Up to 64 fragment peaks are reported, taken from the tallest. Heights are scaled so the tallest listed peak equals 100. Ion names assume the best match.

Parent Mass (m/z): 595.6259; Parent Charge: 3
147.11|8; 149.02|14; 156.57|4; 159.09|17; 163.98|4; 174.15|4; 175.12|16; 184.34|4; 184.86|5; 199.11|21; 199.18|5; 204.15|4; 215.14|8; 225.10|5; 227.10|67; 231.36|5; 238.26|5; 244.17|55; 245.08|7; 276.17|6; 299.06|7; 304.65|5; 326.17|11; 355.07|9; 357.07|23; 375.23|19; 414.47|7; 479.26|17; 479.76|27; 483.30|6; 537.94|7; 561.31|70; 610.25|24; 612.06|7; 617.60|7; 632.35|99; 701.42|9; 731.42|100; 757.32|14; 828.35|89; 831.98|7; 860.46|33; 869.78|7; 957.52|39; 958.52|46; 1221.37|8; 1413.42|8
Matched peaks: W immonium = 159.09 | y1 = 175.12 | internal-PE-CO = 199.11 | a2 = 225.10 | internal-PE = 227.10 | internal-ED = 245.08 | y2 = 276.17 | internal-PEV = 326.17 | y3 = 375.23 | y8^2+ = 479.26 | y4 = 561.31 | b5 = 610.25 | y5 = 632.35 | y6 = 731.42 | b6 = 757.32 | b7 = 828.35 | y7 = 860.46 | y8 = 957.52 | y8 isotope = 958.52
Sequence: N[Deamidated]HIEDFAPEVAWVTR
Posterior probability: 0.95
Other possibilities: none
Formula: C81H117N21O25
Theoretical neutral mass: 1783.8529 Da
Intensity explained: 72%
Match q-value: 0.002
Source protein: Bifunctional glutamate/proline--tRNA ligase (Eprs1, Q8CGC7)
Residues the ladder does not order: N1-D5

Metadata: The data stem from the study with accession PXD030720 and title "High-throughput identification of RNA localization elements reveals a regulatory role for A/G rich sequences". The sample derives from Mus musculus. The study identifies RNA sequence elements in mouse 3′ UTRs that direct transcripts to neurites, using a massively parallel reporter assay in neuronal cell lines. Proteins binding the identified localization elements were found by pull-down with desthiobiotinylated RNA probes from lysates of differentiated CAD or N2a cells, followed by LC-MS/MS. Conditions of this sample: material: RNA pull-down eluate from differentiated neuronal cell lysate; extract: desthiobiotinylated RNA affinity purification. Protein cleavage by trypsin. Data were collected on Q Exactive HF. Processing: isotope clusters collapsed and converted to charge 1; other peaks left as measured.